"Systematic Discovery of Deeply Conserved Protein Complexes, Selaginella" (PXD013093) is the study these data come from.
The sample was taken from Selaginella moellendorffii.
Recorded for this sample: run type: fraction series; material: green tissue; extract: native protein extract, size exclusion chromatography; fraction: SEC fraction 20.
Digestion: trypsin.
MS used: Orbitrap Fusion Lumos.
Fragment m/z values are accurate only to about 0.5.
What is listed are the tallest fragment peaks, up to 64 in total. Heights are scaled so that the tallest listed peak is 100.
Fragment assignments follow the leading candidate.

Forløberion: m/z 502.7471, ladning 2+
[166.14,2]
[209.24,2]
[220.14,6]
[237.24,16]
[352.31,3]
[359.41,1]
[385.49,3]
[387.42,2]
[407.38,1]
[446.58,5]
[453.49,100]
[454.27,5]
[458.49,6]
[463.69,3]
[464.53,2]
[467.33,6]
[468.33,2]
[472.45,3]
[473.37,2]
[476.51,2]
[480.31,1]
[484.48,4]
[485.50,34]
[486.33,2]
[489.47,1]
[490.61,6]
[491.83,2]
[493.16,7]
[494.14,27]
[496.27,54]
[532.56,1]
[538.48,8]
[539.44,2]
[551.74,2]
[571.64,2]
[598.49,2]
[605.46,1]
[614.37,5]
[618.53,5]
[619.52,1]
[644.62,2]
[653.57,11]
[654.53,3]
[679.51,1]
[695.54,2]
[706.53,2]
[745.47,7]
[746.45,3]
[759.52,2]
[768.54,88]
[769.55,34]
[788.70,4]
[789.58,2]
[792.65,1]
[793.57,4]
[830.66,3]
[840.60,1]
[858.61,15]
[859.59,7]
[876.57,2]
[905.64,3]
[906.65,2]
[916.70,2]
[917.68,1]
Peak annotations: 538.48 -> y4, 653.57 -> y5, 768.54 -> y6, 905.64 -> y7, 453.49 -> y7(2+), 237.24 -> b2, 352.31 -> b3, 467.33 -> b4, 598.49 -> b5, 745.47 -> b6, 858.61 -> b7, 209.24 -> a2, 494.14 -> prec-H2O(2+), 468.33 -> b4+i, 539.44 -> y4+i, 654.53 -> y5+i, 746.45 -> b6+i, 769.55 -> y6+i, 859.59 -> b7+i, 906.65 -> y7+i
Match: VHDDMFLK - 99%
PTMs: none
Formula: C45H69N11O13S
Monoisotopic mass: 1003.4797 Da
Explained intensity: 63%
Cleavages seen: 7 of 7
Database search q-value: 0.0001
Neutral mass: 1003.480 Da